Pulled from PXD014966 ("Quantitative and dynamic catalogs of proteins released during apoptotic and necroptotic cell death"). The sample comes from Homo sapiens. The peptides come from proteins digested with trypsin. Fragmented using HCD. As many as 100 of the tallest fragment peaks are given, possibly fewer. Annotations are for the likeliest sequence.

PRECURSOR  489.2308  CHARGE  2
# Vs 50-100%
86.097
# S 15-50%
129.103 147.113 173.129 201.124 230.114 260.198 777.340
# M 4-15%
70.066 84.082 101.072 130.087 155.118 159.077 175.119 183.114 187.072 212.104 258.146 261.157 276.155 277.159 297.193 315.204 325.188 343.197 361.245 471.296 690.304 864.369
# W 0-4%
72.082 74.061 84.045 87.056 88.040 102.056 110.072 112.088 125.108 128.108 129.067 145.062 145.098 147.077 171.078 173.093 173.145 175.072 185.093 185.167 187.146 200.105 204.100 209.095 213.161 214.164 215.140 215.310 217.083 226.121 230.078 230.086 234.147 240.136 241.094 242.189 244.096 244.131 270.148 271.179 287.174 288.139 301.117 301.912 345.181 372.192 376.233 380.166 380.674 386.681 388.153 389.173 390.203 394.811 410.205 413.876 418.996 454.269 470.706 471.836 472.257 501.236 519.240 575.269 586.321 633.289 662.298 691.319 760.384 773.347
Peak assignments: 84.05 = immonium E-H2O, 84.08 = immonium K-NH3, 86.10 = immonium L/I, 87.06 = immonium N, 102.06 = immonium E, 129.10 = y1-H2O, 130.09 = y1-NH3, 145.06 = int(SG), 147.08 = int(SS-CO), 147.11 = y1, 173.13 = a2, 175.07 = int(SS), 183.11 = b2-H2O, 201.12 = b2, 244.13 = y2-NH3, 261.16 = y2, 270.15 = b3-H2O, 301.12 = int(GNE), 345.18 = b4, 372.19 = y3-H2O, 380.17 = y7-H2O++, 389.17 = y7++, 390.20 = y3, 501.24 = y4-H2O, 519.24 = y4, 633.29 = y5, 690.30 = y6, 777.34 = y7, 864.37 = y8
Match: LSSGNEENK, probability 0.99
PTMs: none
Elemental formula: C38H64N12O18
Theoretical neutral mass: 976.4462 Da
Explained intensity: 52%
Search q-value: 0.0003
Taxon: Homo sapiens
Stretches of unproven order: none